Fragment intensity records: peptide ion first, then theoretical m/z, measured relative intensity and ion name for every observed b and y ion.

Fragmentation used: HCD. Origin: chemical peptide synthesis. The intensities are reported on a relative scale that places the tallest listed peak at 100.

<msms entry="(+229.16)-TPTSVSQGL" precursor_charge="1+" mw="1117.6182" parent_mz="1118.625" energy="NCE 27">
<moz>331.218 404.214 503.282 529.318 590.314 616.350 715.419 788.415 802.451 930.509 987.531</moz>
<rel_int>63 4 1 21 2 32 90 100 40 56 29</rel_int>
<label>"b1+" "y4+" "y5+" "b3+" "y6+" "b4+" "b5+" "y8+" "b6+" "b7+" "b8+"</label>
</msms>

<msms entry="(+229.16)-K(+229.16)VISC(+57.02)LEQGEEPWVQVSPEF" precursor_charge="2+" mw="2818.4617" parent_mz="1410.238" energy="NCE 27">
<moz>295.129 392.182 479.214 578.282 587.428 686.497 706.341 799.581 801.950 805.409 866.471 886.613 914.998 1008.037 1046.643 1057.571 1088.541 1121.601 1159.727 1171.135 1214.651 1217.584 1288.770 1327.699 1403.648 1416.828 1473.850 1602.893 1731.935</moz>
<rel_int>3 100 62 4 8 8 31 16 8 8 42 4 12 33 3 53 29 63 5 53 46 3 12 3 1 9 2 7 20</rel_int>
<label>"y2+" "y3+" "y4+" "y5+" "b1+" "b2+" "y6+" "b3+" "b10++" "y7+" "b11++" "b4+" "b12++" "b13++" "b5+" "b14++" "y9+" "b15++" "b6+" "b16++" "b17++" "y10+" "b7+" "b19++" "y12+" "b8+" "b9+" "b10+" "b11+"</label>
</msms>

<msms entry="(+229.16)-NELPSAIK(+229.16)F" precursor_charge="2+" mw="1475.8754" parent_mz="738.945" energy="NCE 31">
<moz>344.213 473.256 523.344 586.340 636.428 656.405 683.393 707.465 770.425 794.497 841.462 891.550 954.546 1004.634 1133.677</moz>
<rel_int>10 51 20 63 8 34 2 6 5 6 13 100 14 22 9</rel_int>
<label>"b1+" "b2+" "y2+" "b3+" "y3+" "b8++" "b4+" "y4+" "b5+" "y5+" "b6+" "y6+" "b7+" "y7+" "y8+"</label>
</msms>

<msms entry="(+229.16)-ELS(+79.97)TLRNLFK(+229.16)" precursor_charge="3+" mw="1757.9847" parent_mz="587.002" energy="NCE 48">
<moz>359.213 376.276 453.790 472.297 510.332 523.344 560.856 636.428 750.471</moz>
<rel_int>70 100 5 22 6 86 4 23 26</rel_int>
<label>"b1+" "y1+" "y5++" "b2+" "y6++" "y2+" "y7++" "y3+" "y4+"</label>
</msms>

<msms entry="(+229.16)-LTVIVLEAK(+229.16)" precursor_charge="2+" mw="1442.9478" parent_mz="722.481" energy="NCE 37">
<moz>343.254 376.276 444.302 447.313 543.370 576.355 656.454 689.440 755.523 788.508 868.607 901.592 997.649 1000.660 1068.687 1101.708</moz>
<rel_int>67 45 73 74 97 51 100 74 76 72 38 59 38 28 14 51</rel_int>
<label>"b1+" "y1+" "b2+" "y2+" "b3+" "y3+" "b4+" "y4+" "b5+" "y5+" "b6+" "y6+" "b7+" "y7+" "b8+" "y8+"</label>
</msms>

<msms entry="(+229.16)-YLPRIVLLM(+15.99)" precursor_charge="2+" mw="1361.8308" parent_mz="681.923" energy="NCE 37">
<moz>166.053 279.137 380.239 380.741 392.221 393.234 436.781 486.316 506.318 542.858 599.400 759.471 857.528 872.556 970.612 971.624 1084.708 1197.792</moz>
<rel_int>28 15 27 7 2 41 9 32 51 88 100 4 11 2 7 12 22 5</rel_int>
<label>"y1+" "y2+" "b4++" "y6++" "y3+" "b1+" "b5++" "b6++" "b2+" "b7++" "b8++" "b4+" "y7+" "b5+" "y8+" "b6+" "b7+" "b8+"</label>
</msms>